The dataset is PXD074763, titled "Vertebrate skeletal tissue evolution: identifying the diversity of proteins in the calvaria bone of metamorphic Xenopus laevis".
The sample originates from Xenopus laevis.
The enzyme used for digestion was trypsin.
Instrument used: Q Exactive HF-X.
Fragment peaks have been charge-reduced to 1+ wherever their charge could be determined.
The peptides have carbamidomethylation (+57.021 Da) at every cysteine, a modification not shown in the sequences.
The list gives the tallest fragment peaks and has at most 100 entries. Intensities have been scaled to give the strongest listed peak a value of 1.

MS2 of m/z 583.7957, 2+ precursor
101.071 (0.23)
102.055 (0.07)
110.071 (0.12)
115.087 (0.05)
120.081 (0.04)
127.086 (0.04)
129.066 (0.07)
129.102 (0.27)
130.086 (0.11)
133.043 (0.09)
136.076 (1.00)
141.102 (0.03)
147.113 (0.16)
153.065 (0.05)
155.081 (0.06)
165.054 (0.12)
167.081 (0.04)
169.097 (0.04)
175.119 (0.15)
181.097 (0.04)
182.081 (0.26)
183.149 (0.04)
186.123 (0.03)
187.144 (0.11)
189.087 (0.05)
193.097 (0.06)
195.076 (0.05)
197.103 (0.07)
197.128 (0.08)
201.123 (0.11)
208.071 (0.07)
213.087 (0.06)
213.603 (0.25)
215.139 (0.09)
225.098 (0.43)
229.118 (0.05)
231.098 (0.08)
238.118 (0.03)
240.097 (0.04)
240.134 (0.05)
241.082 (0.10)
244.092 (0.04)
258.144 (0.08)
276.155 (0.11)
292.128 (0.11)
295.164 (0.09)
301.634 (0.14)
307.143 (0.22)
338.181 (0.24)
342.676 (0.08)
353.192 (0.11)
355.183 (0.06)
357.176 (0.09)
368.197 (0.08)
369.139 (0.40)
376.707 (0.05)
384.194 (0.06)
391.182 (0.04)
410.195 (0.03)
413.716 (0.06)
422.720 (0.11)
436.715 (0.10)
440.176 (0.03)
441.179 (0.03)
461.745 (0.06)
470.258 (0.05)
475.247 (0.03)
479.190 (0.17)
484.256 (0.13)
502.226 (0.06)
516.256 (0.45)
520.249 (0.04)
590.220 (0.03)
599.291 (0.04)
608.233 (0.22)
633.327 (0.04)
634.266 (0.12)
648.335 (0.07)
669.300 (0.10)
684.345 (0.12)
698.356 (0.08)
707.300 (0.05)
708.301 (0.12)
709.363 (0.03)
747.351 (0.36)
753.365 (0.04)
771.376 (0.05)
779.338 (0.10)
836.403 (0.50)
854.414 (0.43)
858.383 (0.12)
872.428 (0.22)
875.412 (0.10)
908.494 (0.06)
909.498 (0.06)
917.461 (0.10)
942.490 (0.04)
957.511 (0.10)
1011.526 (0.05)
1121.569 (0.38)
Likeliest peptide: SHKYPASTIY
Posterior probability: 99%
Runners-up: none in contention
Elemental formula: C54H79N13O16; Calculated monoisotopic mass: 1165.5768 Da; Matched intensity: 33%; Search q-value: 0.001; Termini: one end was not made by the enzyme; Residues the ladder does not order: S1-H2, P5-A6
Interpreted peaks:
110.07 immonium H
136.08 immonium Y
182.08 y(1)
197.10 a(2)
225.10 b(2)
295.16 y(2)
342.68 b(6)++
353.19 b(3)
357.18 internal PAST
436.72 b(8)++
470.26 internal PASTI
484.26 b(9)-H2O++
516.26 b(4)
633.33 y(6)-H2O
684.35 b(6)
753.37 b(7)-H2O
771.38 b(7)
854.41 b(8)-H2O
872.43 b(8)
942.49 y(8)